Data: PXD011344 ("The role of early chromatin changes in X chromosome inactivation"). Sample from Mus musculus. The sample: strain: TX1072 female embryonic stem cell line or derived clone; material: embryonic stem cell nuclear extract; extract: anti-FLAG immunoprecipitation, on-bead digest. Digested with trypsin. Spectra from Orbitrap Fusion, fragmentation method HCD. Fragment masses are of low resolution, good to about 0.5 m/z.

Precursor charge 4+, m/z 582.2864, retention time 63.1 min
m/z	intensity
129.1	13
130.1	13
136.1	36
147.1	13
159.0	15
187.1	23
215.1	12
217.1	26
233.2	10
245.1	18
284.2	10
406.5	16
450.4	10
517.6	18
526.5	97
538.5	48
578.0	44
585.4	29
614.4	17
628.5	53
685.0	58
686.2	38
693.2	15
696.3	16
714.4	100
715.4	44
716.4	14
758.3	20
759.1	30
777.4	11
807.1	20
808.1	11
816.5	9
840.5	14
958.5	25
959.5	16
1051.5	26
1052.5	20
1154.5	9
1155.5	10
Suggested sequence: ERELGEPFLTCPNFNEFRK 99%
Modified residues: none
Calculated monoisotopic mass: 2325.1212 Da
Explained intensity: 64%
Bonds covered: 11 of 18
Observed mass: 2325.116 Da
Stretches of unproven order: E1-G5, P12-N13, N15-E16, F17-R18
Annotation: y1-H2O (129.1), y1 (147.1), b7(2+) (406.5), y3 (450.4), y8(2+) (526.5), y13(3+) (538.5), b5 (585.4), y10(2+) (628.5), y11(2+) (685.0), y5 (693.2), b6-H2O (696.3), b6 (714.4), b6 isotope (715.4), y12(2+) (758.3), y13(2+) (807.1), y6 (840.5), b8 (958.5), b8 isotope (959.5), y8 (1051.5), y8 isotope (1052.5), y9 (1154.5)